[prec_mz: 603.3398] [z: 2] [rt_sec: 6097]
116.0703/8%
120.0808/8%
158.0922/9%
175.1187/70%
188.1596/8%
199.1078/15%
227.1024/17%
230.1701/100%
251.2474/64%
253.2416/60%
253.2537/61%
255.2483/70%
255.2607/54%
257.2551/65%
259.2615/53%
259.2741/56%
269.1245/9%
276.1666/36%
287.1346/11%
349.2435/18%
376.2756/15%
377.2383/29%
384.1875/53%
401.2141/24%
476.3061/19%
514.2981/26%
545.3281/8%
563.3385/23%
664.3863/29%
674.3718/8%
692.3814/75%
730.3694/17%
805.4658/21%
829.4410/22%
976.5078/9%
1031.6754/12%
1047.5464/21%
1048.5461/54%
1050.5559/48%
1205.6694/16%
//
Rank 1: [TMT6plex]-FVSELPER
P(correct): 99%
PTMs: a TMT 6/10/11-plex tag on the N-terminus
Monoisotopic mass: 1204.6655 Da
Error: -0.4 ppm
Neutral mass: 1204.665 Da
Order not fixed by the main ion series: P6-E7
Annotated peaks:
120.0808,imm(F)
158.0922,y1-17
175.1187,y1
230.1701,whole tag
287.1346,y2-17
349.2435,a1
377.2383,b1
384.1875,y3-17
401.2141,y3
476.3061,b2
514.2981,y4
545.3281,b3-18
563.3385,b3
664.3863,a4
674.3718,b4-18
692.3814,b4
730.3694,y6
805.4658,b5
829.4410,y7
1205.6694,precursor

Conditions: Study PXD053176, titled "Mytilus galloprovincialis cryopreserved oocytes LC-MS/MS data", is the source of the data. The sample comes from Mytilus galloprovincialis. Sample details: material: oocytes; multiplexed conditions: seawater control, DMSO 1.5 M, ethylene glycol 1.5 M, each cryoprotectant with flash freezing or monitored slow freezing; fraction: 3. Enzyme: trypsin. Measured on LTQ Orbitrap Elite.